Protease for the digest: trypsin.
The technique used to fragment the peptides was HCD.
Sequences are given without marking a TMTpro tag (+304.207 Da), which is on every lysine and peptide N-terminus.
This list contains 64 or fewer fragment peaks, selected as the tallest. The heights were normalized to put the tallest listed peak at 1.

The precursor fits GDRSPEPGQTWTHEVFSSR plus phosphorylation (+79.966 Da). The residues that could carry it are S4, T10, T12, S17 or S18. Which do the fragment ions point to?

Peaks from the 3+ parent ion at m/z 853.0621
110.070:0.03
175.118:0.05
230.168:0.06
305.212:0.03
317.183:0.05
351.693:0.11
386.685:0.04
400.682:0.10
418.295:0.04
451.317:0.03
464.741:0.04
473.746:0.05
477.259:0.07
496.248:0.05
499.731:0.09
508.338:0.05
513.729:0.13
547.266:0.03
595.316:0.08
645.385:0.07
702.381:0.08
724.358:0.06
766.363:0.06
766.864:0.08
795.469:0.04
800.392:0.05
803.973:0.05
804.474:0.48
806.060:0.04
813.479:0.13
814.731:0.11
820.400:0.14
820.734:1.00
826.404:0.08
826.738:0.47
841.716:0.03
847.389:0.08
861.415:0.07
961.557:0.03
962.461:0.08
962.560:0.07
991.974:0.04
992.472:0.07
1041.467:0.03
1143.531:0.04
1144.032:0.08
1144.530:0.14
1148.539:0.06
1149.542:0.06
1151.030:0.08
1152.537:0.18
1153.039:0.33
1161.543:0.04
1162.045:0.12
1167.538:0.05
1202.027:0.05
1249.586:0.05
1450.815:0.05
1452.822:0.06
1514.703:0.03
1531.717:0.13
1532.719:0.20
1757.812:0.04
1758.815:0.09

S4 bears the modification, and the peptide is GDRS[Phospho]PEPGQTWTHEVFSSR. With the modification on S4 there is a fit to b4++ at 400.682, b6++ at 513.729 and y13 at 1531.717; with it on T10 there is not. A modification at S4 accounts for b4++ at 400.682, b6++ at 513.729 and y13 at 1531.717, whereas one at T12 does not. What is seen for b4++ at 400.682, b6++ at 513.729 and y13 at 1531.717 fits S4 and does not fit S17.

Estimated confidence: almost certain
Labelled peaks: 110.070 [imm H], 175.118 [y1], 305.212 [intact tag], 317.183 [b3++], 351.693 [b4-H3PO4++], 400.682 [b4++], 464.741 [b6-H3PO4++], 477.259 [b2], 496.248 [y4], 513.729 [b6++], 595.316 [y5], 702.381 [b4-H3PO4], 724.358 [y6], 766.363 [y13++], 766.864 [y13++ isotope], 820.400 [precursor-H3PO4+++], 847.389 [precursor-NH3+++], 861.415 [y7], 962.461 [y8], 991.974 [y17-H3PO4++], 992.472 [y17-H3PO4++ isotope], 1148.539 [y9], 1149.542 [y9 isotope], 1249.586 [y10], 1514.703 [y13-NH3], 1531.717 [y13], 1532.719 [y13 isotope], 1757.812 [y15]